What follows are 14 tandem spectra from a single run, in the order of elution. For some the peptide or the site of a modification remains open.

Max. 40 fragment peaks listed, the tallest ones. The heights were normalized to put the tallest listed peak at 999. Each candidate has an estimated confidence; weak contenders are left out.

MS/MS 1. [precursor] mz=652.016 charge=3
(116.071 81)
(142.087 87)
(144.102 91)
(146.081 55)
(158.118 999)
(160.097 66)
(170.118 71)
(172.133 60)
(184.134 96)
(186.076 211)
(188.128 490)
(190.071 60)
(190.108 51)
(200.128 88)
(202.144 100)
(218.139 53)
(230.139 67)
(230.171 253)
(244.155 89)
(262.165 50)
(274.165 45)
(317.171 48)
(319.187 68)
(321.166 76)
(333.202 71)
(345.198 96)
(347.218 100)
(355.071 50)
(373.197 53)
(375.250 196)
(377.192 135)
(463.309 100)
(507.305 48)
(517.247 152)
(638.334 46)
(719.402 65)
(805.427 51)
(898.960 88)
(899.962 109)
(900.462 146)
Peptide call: (+229.16)-DGDEK(+229.16)TGNSESK(+229.16)
Estimated confidence: possible, 55%
Ions assigned:
230.171	intact tag
345.198	b1
463.309	y2
517.247	b3
638.334	b8(2+)
719.402	y9(2+)
805.427	y11(2+)

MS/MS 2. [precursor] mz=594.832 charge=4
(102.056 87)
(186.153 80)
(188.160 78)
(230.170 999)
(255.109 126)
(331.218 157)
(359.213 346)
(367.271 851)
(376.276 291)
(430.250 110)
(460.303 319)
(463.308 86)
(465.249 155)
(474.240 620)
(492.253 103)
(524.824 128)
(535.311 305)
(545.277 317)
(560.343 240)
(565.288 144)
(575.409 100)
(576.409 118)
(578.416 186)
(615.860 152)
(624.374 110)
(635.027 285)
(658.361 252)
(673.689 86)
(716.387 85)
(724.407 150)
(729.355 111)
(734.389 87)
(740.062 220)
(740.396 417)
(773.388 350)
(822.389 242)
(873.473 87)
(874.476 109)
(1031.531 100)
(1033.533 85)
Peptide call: (+229.16)-EN(+0.98)AIDRAEQAEADK(+229.16)K(+229.16)
Estimated confidence: possible, 50%
Competing matches: (+229.16)-EN(+0.98)ALDRAEQAEADK(+229.16)K(+229.16) (possible, 50%)
The sequence fits with Ile and with Leu.
Ions assigned, assuming the first:
102.056	immonium E
230.170	intact tag
331.218	a1
359.213	b1
367.271	y2(2+)
376.276	y1
460.303	y4(2+)
465.249	b6(2+)
474.240	b2
492.253	b7-NH3(2+)
524.824	y5(2+)
535.311	y10(3+)
545.277	b3
560.343	y6(2+)
565.288	b8(2+)
615.860	y7-NH3(2+)
624.374	y7(2+)
635.027	y13(3+)
658.361	b4
724.407	y9(2+)
729.355	b11(2+)
773.388	b5
822.389	b13(2+)

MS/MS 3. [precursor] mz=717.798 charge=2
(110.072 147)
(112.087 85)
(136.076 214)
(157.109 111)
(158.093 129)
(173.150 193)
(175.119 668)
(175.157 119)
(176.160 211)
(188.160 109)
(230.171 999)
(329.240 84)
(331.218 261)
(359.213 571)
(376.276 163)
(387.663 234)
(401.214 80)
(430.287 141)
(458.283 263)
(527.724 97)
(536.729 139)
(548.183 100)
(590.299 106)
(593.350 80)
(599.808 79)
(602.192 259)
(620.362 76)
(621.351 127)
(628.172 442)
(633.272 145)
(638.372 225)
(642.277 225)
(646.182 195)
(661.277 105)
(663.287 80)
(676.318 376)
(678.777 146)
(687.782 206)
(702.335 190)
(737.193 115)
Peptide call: (+229.16)-EVYDYYC(+57.02)R plus a calcium ion in place of two protons (+37.947 Da), site not determined
Estimated confidence: probable, 90%
Ions assigned:
112.087	immonium R-NH3
136.076	immonium Y
157.109	y1-H2O
158.093	y1-NH3
175.119	y1
230.171	intact tag
331.218	a1
359.213	b1
430.287	a2
458.283	b2
593.350	a3
621.351	b3
661.277	y4

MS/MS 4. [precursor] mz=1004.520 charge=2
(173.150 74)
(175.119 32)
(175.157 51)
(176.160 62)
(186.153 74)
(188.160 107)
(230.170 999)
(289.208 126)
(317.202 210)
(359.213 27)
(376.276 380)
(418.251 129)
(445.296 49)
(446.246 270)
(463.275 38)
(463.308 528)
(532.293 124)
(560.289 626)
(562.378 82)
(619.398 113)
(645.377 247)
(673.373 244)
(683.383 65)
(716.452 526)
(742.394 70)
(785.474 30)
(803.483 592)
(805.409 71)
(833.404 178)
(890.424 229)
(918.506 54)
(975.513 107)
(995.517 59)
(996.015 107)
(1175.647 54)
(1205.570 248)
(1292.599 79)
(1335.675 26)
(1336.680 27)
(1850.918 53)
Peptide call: (+229.16)-SENIC(+57.02)GLSDSPGVSK(+229.16)
Estimated confidence: probable, 90%
Ions assigned:
230.170	intact tag
289.208	a1
317.202	b1
376.276	y1
418.251	a2
445.296	y2-H2O
446.246	b2
463.308	y2
532.293	a3
560.289	b3
562.378	y3
619.398	y4
645.377	a4
673.373	b4
716.452	y5
785.474	y6-H2O
803.483	y6
805.409	a5
833.404	b5
890.424	b6
918.506	y7
995.517	prec-H2O(2+)
996.015	prec-NH3(2+)
1175.647	y10
1205.570	b9
1292.599	b10
1335.675	y11
1336.680	y11+i

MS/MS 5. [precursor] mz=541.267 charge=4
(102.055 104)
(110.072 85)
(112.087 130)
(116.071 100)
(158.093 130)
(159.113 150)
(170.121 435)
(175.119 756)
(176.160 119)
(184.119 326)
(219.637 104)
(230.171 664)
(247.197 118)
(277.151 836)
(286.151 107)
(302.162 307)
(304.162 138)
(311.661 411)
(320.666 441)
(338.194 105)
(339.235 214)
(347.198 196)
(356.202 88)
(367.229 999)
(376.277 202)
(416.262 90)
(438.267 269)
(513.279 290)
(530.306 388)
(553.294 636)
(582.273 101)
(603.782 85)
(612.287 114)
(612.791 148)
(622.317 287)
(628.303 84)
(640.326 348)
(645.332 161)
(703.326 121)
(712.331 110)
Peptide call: (+229.16)-HADSVAELGEQIDNLQR and a potassium ion in place of a proton (+37.956 Da), position not fixed by the fragments
Estimated confidence: probable, 90%
Ions assigned:
102.055	immonium E
110.072	immonium H
112.087	immonium R-NH3
158.093	y1-NH3
175.119	y1
184.119	b1(2+)
219.637	b2(2+)
230.171	intact tag
277.151	b3(2+)
286.151	y2-NH3
311.661	b4-H2O(2+)
320.666	b4(2+)
339.235	a1
367.229	b1
416.262	y3
438.267	b2
513.279	y4-NH3
530.306	y4
553.294	b3
603.782	y10-NH3(2+)
622.317	b4-H2O
628.303	y5-NH3
640.326	b4
645.332	y5
703.326	y12-H2O(2+)
712.331	y12(2+)

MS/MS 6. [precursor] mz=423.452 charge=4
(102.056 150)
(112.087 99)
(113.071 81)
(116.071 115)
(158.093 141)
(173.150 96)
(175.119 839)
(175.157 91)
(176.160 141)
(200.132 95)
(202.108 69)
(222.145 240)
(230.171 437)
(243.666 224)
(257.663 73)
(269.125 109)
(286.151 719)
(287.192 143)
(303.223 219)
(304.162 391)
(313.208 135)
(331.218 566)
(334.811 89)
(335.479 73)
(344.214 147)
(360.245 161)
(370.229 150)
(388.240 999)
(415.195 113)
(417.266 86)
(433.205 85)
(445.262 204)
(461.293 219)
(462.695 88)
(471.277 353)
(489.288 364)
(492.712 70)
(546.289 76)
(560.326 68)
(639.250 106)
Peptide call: unknown

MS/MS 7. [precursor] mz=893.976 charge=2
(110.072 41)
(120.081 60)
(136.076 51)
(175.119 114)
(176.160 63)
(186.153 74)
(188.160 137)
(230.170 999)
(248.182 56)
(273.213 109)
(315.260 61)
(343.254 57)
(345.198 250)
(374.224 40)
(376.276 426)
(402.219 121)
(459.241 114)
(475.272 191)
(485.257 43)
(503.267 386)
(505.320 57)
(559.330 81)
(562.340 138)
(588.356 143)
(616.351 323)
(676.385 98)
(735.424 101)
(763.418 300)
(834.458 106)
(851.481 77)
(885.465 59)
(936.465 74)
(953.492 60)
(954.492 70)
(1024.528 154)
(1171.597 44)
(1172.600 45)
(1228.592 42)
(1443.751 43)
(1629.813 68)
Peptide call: (+229.16)-DGTLFAW(+3.99)SNGEK(+229.16)
Estimated confidence: probable, 90%
Ions assigned:
120.081	immonium F
230.170	intact tag
345.198	b1
374.224	a2
376.276	y1
402.219	b2
475.272	a3
485.257	b3-H2O
503.267	b3
505.320	y2
562.340	y3
588.356	a4
616.351	b4
676.385	y4
735.424	a5
763.418	b5
834.458	b6
885.465	prec-NH3(2+)
936.465	y6-NH3
953.492	y6
954.492	y6+i
1024.528	b7
1171.597	y8
1172.600	y8+i

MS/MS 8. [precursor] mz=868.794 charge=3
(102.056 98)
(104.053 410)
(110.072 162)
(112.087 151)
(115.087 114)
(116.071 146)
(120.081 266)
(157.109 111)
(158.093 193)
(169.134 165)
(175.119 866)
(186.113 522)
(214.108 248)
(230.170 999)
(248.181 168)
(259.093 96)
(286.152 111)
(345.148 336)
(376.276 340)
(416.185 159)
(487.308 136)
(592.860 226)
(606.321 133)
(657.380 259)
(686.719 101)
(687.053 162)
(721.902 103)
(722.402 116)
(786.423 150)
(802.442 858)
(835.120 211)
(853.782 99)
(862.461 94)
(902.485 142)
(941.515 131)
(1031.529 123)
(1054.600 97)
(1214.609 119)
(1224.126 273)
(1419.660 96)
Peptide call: (+229.16)-IMAEK(+100.02)EEEELLRPVTTTQR with an M+2 precursor
Estimated confidence: possible, 40%
Ions assigned:
102.056	immonium E
104.053	immonium M
112.087	immonium R-NH3
157.109	y1-H2O
158.093	y1-NH3
175.119	y1
230.170	intact tag
259.093	internal-EE
286.152	y2-NH3
592.860	y10(2+)
606.321	y5
657.380	y11(2+)
721.902	y12(2+)
722.402	y12(2+)+i
786.423	y13(2+)
802.442	y7
902.485	b5
941.515	y8-NH3
1031.529	b6
1054.600	y9-NH3

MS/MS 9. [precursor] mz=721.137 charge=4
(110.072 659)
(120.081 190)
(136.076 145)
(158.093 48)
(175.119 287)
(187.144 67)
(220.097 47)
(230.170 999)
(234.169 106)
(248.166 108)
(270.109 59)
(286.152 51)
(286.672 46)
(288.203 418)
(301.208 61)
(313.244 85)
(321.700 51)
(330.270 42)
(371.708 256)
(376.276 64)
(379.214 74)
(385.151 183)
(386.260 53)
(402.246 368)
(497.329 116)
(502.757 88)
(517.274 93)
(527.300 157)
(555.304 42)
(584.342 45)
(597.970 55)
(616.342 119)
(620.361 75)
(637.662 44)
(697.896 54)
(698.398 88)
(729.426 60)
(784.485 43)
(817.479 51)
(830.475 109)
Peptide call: (+229.16)-FHK(+100.02)FDEDEK(+229.16)GFITIVDVQR
Estimated confidence: likely, 80%
Ions assigned:
110.072	immonium H
120.081	immonium F
158.093	y1-NH3
175.119	y1
230.170	intact tag
286.152	y2-NH3
371.708	b3(2+)
402.246	y3
502.757	b5(2+)
517.274	y4
597.970	b10(3+)
616.342	y5
729.426	y6
817.479	y12(2+)
830.475	y7

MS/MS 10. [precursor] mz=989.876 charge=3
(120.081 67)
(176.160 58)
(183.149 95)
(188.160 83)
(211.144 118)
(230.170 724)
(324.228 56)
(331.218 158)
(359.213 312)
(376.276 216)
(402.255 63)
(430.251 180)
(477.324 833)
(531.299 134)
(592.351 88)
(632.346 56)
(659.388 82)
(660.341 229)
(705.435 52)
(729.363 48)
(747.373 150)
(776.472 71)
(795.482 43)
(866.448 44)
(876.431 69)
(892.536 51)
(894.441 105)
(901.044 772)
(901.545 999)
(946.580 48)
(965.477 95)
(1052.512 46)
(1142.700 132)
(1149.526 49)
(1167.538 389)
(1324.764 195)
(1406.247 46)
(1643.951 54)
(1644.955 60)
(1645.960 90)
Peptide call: (+229.16)-EATESFASDP(+15.99)ILYRPVAVALDTK(+229.16)
Estimated confidence: likely, 70%
Ions assigned:
120.081	immonium F
230.170	intact tag
331.218	a1
359.213	b1
376.276	y1
402.255	a2
430.251	b2
477.324	y2
531.299	b3
592.351	y3
632.346	a4
659.388	internal-P(+15.99)ILYR
660.341	b4
705.435	y4
729.363	b5-H2O
747.373	b5
776.472	y5
866.448	a6
876.431	b6-H2O
892.536	y14-NH3(2+)
894.441	b6
901.044	y14(2+)
901.545	y14(2+)+i
946.580	y7
965.477	b7
1052.512	b8
1142.700	y9
1149.526	b9-H2O
1167.538	b9

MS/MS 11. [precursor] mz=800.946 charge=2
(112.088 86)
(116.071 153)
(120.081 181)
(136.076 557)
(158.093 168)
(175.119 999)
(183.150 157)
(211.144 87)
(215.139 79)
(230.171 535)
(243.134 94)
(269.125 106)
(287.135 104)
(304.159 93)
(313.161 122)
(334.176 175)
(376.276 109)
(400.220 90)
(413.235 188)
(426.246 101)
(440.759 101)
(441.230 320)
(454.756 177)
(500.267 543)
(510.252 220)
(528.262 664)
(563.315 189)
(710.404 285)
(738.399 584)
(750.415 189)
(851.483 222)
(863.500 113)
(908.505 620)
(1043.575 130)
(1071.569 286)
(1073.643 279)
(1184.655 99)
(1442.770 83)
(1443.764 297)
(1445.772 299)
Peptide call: (+229.16)-D(-18.01)GGSPILGYIIER
Estimated confidence: probable, 85%
Ions assigned:
112.088	immonium R-NH3
136.076	immonium Y
158.093	y1-NH3
175.119	y1
183.150	internal-PI-CO
211.144	internal-PI
215.139	internal-IE-CO
230.171	intact tag
243.134	internal-IE
287.135	y2-NH3
304.159	y2
334.176	internal-LGY
400.220	y3-NH3
413.235	a3
441.230	b3
500.267	a4
510.252	b4-H2O
528.262	b4
710.404	a6
738.399	b6
750.415	y6
851.483	b7
863.500	y7
908.505	b8
1043.575	a9
1071.569	b9
1073.643	y9
1184.655	b10

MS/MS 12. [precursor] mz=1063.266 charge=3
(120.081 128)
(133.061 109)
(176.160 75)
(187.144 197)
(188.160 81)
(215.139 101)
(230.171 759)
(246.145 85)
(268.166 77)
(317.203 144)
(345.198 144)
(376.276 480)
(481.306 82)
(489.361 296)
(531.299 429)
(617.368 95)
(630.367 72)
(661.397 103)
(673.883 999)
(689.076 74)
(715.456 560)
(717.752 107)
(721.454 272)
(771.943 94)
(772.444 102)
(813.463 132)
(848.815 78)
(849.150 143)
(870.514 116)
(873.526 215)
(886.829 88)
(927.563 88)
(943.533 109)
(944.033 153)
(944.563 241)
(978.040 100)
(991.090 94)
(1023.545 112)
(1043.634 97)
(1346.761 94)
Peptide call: (+229.16)-SVDVTE(+14.02)K(+229.16)DPVTLEC(+57.02)VVAGTPELK(+229.16)
Estimated confidence: likely, 75%
Competing matches: (+229.16)-SVDVTEK(+229.16)D(+14.02)PVTLEC(+57.02)VVAGTPELK(+229.16) (unlikely, 15%)
The doubt is over which residue is modified.
Ions assigned, assuming the first:
187.144	internal-TL-CO
215.139	internal-TL
230.171	intact tag
317.203	b1
376.276	y1
489.361	y2
531.299	b3
630.367	b4
673.883	b8(2+)
715.456	y4
771.943	b10(2+)
772.444	b10(2+)+i
813.463	b11-H2O(2+)
873.526	y6
943.533	b13(2+)
944.033	b13(2+)+i
944.563	y7
1023.545	b14(2+)
1043.634	y8
1346.761	b8

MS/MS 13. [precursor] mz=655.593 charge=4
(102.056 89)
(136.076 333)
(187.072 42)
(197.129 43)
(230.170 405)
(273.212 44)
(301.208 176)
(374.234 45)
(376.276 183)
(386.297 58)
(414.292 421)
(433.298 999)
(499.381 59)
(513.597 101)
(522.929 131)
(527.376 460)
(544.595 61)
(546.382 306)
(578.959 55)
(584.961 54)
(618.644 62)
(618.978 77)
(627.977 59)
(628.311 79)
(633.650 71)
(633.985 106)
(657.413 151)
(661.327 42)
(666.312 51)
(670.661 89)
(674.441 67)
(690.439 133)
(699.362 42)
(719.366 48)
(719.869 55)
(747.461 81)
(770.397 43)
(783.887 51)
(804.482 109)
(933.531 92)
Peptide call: (+229.16)-ALIYGGEM(+15.99)AAAVAEVSEQLGK(+229.16) plus a calcium ion in place of two protons (+37.947 Da), site not determined
Estimated confidence: probable, 90%
Ions assigned:
102.056	immonium E
136.076	immonium Y
187.072	internal-GE
230.170	intact tag
273.212	a1
301.208	b1
376.276	y1
386.297	a2
414.292	b2
433.298	y2
499.381	a3
527.376	b3
546.382	y3
657.413	y4-NH3
674.441	y4
690.439	b4
699.362	y11(2+)
747.461	b5
770.397	y13(2+)
804.482	b6
933.531	b7

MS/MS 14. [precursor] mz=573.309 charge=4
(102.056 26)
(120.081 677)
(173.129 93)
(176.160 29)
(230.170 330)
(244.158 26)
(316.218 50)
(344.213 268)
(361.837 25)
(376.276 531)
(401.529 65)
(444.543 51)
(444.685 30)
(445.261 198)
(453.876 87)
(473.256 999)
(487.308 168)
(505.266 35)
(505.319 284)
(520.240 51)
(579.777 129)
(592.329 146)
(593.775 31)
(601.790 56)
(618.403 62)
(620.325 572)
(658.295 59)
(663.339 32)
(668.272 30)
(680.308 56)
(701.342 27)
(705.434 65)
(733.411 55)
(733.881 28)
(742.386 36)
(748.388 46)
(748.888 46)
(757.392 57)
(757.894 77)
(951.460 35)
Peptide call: (+229.16)-NEFIPTNFEILSLEK(+229.16) + a calcium ion in place of two protons (+37.947 Da) (site open)
Estimated confidence: probable, 90%
Ions assigned:
102.056	immonium E
120.081	immonium F
230.170	intact tag
244.158	y2-H2O(2+)
316.218	a1
344.213	b1
376.276	y1
445.261	a2
473.256	b2
487.308	y2-H2O
505.319	y2
592.329	a3
618.403	y3
620.325	b3
705.434	y4
733.411	b4

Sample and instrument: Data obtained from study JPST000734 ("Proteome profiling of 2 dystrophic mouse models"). The biological source of the sample is Mus musculus. Digestion of the proteins employed trypsin. Note that the data were acquired on Q Exactive with HCD fragmentation.